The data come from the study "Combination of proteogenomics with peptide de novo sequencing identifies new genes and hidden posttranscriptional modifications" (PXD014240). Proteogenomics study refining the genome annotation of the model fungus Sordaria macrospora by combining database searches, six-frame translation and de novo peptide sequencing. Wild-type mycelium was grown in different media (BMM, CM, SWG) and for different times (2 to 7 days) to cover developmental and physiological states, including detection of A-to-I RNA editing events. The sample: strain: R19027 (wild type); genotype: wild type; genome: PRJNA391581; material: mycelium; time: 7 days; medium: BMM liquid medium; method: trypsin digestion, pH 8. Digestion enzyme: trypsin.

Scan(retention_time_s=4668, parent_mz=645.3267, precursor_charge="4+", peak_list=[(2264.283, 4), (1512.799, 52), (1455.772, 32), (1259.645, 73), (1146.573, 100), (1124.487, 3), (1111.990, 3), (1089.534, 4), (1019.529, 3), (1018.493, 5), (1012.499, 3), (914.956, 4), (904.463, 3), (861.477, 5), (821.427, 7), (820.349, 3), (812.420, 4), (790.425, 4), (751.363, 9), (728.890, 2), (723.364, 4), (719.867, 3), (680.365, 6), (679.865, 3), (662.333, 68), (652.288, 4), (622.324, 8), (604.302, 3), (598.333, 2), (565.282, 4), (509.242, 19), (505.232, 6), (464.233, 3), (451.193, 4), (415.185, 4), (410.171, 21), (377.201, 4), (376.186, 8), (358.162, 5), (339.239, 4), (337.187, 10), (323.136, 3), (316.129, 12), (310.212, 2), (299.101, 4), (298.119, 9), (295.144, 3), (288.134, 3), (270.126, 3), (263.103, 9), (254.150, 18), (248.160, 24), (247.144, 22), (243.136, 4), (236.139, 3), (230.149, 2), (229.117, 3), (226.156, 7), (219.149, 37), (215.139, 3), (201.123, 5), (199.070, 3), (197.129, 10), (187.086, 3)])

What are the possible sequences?
VFFDIEWEGPVLGANNKPTSETK (99%)

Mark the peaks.
197.129 is internal PV, 201.123 is internal DI-CO, 219.149 is a2, 226.156 is internal KP, 229.117 is internal DI, 230.149 is y2-H2O, 247.144 is b2, 248.160 is y2, 254.150 is internal GPV, 263.103 is internal FD, 288.134 is internal EW-CO, 295.144 is internal FF, 298.119 is internal EW-H2O, 310.212 is internal PVL, 316.129 is internal EW, 358.162 is internal DIE, 376.186 is internal FDI, 377.201 is y3, 410.171 is internal FFD, 464.233 is y4, 509.242 is b4, 565.282 is y5, 604.302 is b5-H2O, 622.324 is b5, 662.333 is y6, 679.865 is y13^2+, 719.867 is y14-NH3^2+, 723.364 is a6, 751.363 is b6, 790.425 is y7, 812.420 is y16-H2O^2+, 821.427 is y16^2+, 904.463 is y8, 1089.534 is y10, 1146.573 is y11, 1259.645 is y12, 1455.772 is y14, 1512.799 is y15